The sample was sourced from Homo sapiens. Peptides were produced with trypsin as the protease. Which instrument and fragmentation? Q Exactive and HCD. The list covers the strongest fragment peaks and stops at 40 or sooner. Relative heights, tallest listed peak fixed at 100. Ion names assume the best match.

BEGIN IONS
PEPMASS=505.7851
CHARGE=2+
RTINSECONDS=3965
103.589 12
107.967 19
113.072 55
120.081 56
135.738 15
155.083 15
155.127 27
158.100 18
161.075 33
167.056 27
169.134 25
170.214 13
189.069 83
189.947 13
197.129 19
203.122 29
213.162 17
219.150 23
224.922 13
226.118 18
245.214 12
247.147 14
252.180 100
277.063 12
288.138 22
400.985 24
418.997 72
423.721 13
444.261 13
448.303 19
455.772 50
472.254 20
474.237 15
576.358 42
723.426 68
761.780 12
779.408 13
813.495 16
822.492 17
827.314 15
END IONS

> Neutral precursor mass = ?
1009.556 Da, i.e. (m/z − 1.00728) × 2.

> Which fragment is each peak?
* 120.081 = Imm-F
* 155.127 = y1
* 161.075 = a2
* 169.134 = internal-PV-CO
* 189.069 = b2
* 197.129 = internal-PV
* 219.150 = internal-VF-CO
* 226.118 = internal-GAP
* 247.147 = internal-VF
* 252.180 = y2
* 288.138 = b3
* 448.303 = y4
* 576.358 = y6
* 723.426 = y7
* 822.492 = y8

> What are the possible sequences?
GMVFGAPVPK[Label:13C(6)15N(2)] - confident

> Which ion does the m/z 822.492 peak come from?
You are looking at y8 at m/z 822.492, which corresponds to the last 8 residues (VFGAPVPK), charge 1+.

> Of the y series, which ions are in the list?
y1, y2, y4, y6, y7 and y8.